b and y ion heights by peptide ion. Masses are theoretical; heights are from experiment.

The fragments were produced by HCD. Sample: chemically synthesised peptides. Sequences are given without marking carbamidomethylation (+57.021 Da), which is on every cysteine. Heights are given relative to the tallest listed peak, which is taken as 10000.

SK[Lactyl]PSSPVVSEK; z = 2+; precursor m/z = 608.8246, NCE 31
147.113: 1572 y1
276.155: 720 y2
288.155: 3113 b2
363.187: 620 y3
385.208: 82 b3
416.724: 49 y8^2+
462.256: 242 y4
465.251: 1860 y9^2+
472.240: 279 b4
559.272: 86 b5
561.324: 29 y5
658.377: 1060 y6
745.409: 1095 y7
755.393: 50 b7
832.441: 654 y8
929.494: 10000 y9

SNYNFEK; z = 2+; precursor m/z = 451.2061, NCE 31
147.113: 10000 y1
202.082: 9365 b2
276.155: 3447 y2
350.669: 113 y5^2+
365.146: 641 b3
423.224: 5005 y3
479.188: 206 b4
537.267: 4182 y4
700.330: 9756 y5
814.373: 1763 y6

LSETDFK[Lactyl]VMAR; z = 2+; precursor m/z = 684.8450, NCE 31
175.119: 7485 y1
201.123: 7446 b2
246.156: 3420 y2
330.166: 1420 b3
338.694: 263 y5^2+
377.197: 7090 y3
412.228: 1288 y6^2+
431.214: 2297 b4
476.265: 7783 y4
546.241: 1040 b5
562.271: 648 b9^2+
584.787: 121 y9^2+
628.303: 49 y10^2+
676.381: 10000 y5
823.449: 8594 y6
938.476: 8818 y7
1039.524: 10000 y8
1123.534: 253 b9
1168.567: 7017 y9
1255.599: 5688 y10